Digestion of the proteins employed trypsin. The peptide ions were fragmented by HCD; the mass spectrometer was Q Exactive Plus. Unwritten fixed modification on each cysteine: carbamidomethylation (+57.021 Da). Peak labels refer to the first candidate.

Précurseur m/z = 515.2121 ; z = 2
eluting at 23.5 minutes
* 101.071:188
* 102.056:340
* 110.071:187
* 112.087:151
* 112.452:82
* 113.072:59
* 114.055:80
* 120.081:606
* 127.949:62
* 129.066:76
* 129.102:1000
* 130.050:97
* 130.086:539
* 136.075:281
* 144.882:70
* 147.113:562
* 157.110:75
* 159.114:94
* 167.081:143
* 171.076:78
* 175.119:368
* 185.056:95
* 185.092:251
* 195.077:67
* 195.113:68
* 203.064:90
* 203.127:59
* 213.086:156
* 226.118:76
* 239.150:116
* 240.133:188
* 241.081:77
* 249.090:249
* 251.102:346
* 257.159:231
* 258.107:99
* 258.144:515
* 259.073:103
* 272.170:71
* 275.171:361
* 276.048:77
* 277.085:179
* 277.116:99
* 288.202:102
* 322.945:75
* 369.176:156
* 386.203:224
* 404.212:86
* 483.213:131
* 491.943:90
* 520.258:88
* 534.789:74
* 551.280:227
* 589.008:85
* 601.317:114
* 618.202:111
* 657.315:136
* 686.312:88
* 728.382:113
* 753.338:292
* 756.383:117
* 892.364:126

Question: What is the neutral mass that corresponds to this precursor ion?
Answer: Computed: 1028.410 Da. Method: (m/z − 1.00728) × 2.

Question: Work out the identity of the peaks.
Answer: 101.071 -> Q immonium, 102.056 -> E immonium, 120.081 -> F immonium, 129.102 -> y1-H2O, 130.086 -> y1-NH3, 147.113 -> y1, 213.086 -> b2-CH4SO, 249.090 -> a2, 257.159 -> y2-H2O, 258.144 -> y2-NH3, 259.073 -> b2-H2O, 275.171 -> y2, 277.085 -> b2, 386.203 -> y3-H2O, 404.212 -> y3, 483.213 -> p-CH4SO(2+), 551.280 -> y4, 753.338 -> y6

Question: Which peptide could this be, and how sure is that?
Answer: M(ox)ESDFEQK
Probability correct: 0.99

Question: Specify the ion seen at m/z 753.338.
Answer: That's y6 at m/z 753.338, in other words the last 6 residues (SDFEQK), charge 1+.

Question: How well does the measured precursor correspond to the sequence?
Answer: Theoretical m/z 515.2133; mass error -2.4 ppm.

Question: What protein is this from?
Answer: Protein diaphanous homolog 1 (DIAPH1, O60610), residues 505 to 512.